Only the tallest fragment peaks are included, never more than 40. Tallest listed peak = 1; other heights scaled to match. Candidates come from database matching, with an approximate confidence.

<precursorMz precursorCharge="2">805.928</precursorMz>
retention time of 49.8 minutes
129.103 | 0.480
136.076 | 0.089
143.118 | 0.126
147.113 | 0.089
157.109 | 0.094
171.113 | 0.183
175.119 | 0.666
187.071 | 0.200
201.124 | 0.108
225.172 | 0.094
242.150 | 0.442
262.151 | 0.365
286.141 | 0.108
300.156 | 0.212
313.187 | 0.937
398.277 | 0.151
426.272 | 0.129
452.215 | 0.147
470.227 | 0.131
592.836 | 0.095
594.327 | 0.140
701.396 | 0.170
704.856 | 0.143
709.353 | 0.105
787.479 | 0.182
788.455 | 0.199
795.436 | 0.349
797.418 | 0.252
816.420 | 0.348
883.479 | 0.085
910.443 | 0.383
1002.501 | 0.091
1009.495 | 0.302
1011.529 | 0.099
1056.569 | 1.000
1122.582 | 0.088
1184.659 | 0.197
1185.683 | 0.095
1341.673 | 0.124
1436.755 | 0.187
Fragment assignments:
- 157.109: y1-H2O+
- 175.119: y1+
- 300.156: internal IAD
- 313.187: internal VVN
- 701.396: y6+
- 795.436: b7+
- 797.418: precursor-NH3++
- 816.420: y7+
- 1002.501: y9+
- 1341.673: y12+
- 1436.755: b13+
Sequences that fit:
  RIPEIADDVVNVDR, probability 0.90
Modified residues: none
Elemental formula: C68H115N21O24
Share of listed intensity explained: 37%
Cleavages seen: 5 of 13
Protein match: 3-hydroxyacyl-CoA dehydrogenase (MXAN_5136, Q1D233)
Residues: 370-383
Precursor neutral mass: 1609.841 Da
Order not shown by the fragments: R1-I2, P3-I5, A6-D7, V9-D13

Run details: The origin of the sample is Myxococcus xanthus DK 1622. The sample: strain: DK1622 derivative. Digested with trypsin. The mass spectrometer used for acquisition was Q Exactive.